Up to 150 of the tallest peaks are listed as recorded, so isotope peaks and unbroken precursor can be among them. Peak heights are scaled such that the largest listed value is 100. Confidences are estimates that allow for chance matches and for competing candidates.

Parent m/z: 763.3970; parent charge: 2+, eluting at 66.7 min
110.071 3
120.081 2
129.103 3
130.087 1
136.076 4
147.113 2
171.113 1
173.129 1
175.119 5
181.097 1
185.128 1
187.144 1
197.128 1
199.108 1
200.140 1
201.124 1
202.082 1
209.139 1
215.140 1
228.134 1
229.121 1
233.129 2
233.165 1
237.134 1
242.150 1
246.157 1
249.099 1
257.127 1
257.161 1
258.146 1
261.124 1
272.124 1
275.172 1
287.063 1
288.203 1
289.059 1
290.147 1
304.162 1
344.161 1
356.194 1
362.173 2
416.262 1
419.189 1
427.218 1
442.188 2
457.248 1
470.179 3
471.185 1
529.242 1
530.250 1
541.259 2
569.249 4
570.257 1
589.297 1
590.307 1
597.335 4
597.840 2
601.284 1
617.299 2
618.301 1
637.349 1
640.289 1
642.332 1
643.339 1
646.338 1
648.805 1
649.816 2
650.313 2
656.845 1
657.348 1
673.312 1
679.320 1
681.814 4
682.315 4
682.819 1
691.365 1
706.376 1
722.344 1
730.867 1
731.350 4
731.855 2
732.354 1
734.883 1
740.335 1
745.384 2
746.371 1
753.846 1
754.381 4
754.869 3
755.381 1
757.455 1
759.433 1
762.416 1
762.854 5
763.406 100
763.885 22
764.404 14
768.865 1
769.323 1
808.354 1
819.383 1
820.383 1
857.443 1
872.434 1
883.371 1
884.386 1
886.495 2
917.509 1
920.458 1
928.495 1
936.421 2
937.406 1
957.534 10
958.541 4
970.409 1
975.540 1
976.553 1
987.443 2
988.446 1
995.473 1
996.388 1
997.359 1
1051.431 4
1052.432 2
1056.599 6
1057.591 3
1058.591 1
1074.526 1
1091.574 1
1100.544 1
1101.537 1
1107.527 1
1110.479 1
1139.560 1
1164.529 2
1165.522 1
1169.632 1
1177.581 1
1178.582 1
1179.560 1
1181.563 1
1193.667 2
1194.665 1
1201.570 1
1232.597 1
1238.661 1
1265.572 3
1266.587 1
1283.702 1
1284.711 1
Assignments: 110.071 -> imm. H, 175.119 -> y_1, 202.082 -> b_3, 242.150 -> int(AVA), 246.157 -> y_2, 416.262 -> y_4, 442.188 -> a_5, 470.179 -> b_5, 471.185 -> b_5 13C, 541.259 -> a_6, 569.249 -> b_6, 570.257 -> b_6 13C, 597.335 -> y_11 2+, 597.840 -> y_11 2+ 13C, 640.289 -> b_7, 691.365 -> y_13 2+, 734.883 -> y_14 2+, 754.381 -> prec-H2O 2+, 757.455 -> y_7, 769.323 -> b_8, 886.495 -> y_8, 957.534 -> y_9, 958.541 -> y_9 13C, 1056.599 -> y_10, 1181.563 -> b_12, 1193.667 -> y_11, 1194.665 -> y_11 13C
Rank 1: GSGMHVAEELVAVAR - 99%
Modifications: none
Formula: C64H108N20O21S
Theoretical neutral mass: 1524.7719 Da
Error: +5.0 ppm
Share of listed intensity explained: 19%
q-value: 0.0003
Neutral mass: 1524.779 Da

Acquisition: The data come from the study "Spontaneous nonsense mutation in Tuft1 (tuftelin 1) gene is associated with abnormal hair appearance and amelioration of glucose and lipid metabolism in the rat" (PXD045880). Species: Rattus norvegicus. Proteins were cut into peptides with trypsin. Spectra were acquired by HCD fragmentation; the instrument was Orbitrap Exploris 480.